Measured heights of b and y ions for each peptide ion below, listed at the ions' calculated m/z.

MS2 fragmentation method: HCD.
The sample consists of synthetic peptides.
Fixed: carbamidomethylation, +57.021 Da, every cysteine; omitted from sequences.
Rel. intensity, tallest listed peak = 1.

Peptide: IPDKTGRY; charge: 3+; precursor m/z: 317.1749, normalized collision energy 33
<pre>
	739.373/1.00 y6
	624.346/0.97 y5
	496.251/0.94 y4
	395.204/0.31 y3
	418.717/0.11 y7++
	312.677/0.07 y5++
	370.190/0.06 y6++
	182.081/0.02 y1
</pre>

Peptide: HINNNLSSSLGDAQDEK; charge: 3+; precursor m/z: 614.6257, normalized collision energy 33
<pre>
	762.326/1.00 y7
	593.279/0.84 b5
	297.143/0.28 b5++
	590.278/0.27 y5
	479.236/0.26 b4
	706.363/0.25 b6
	875.411/0.21 y8
	397.201/0.19 b7++
	1049.475/0.15 y10
	353.685/0.14 b6++
	391.182/0.14 y3
	705.305/0.14 y6
	962.443/0.14 y9
	251.150/0.12 b2
	1136.507/0.12 y11
	147.113/0.11 y1
	276.155/0.11 y2
	967.459/0.10 b9
	519.241/0.09 y4
	365.193/0.07 b3
	793.395/0.07 b7
	880.427/0.04 b8
	438.209/0.02 y8++
</pre>

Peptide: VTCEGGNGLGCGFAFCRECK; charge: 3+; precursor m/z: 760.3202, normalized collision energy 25
<pre>
	895.382/1.00 y16++
	1039.919/0.98 y18++
	959.903/0.71 y17++
	201.123/0.29 b2
	781.339/0.21 y13++
	1090.443/0.21 y19++
	696.286/0.19 y11++
	866.871/0.18 y15++
	838.361/0.11 y14++
	667.776/0.09 y10++
	490.197/0.06 b4
	752.828/0.06 y12++
	307.143/0.05 y2
	361.154/0.05 b3
	147.113/0.04 y1
	970.423/0.04 y7
</pre>

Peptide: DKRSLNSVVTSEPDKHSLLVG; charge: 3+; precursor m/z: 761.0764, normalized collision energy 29
<pre>
	450.749/1.00 b8++
	500.283/0.58 b9++
	900.490/0.52 b8
	965.541/0.37 y9
	999.558/0.37 b9
	997.519/0.30 b18++
	658.844/0.28 b12++
	1054.061/0.25 b19++
	483.274/0.23 y9++
	550.807/0.23 b10++
	175.108/0.22 y2
	940.977/0.21 b17++
	594.323/0.17 b11++
	801.421/0.16 b7
	941.499/0.16 y18++
	1181.616/0.15 y11
	401.214/0.13 b7++
	1282.664/0.12 y12
	1316.680/0.12 b12
	714.389/0.11 b6
	288.192/0.08 y3
	641.836/0.08 y12++
	1094.584/0.08 y10
	625.367/0.07 y6
	244.129/0.06 b2
</pre>

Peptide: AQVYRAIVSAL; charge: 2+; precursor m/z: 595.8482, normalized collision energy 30
<pre>
	802.457/1.00 b7
	901.525/0.80 b8
	200.103/0.65 b2
	132.102/0.56 y1
	991.594/0.49 y9
	203.139/0.39 y2
	988.557/0.38 b9
	1059.595/0.37 b10
	892.525/0.28 y8
	290.171/0.21 y3
	689.373/0.18 b6
	299.171/0.16 b3
	401.732/0.10 b7++
	451.266/0.10 b8++
	494.782/0.08 b9++
</pre>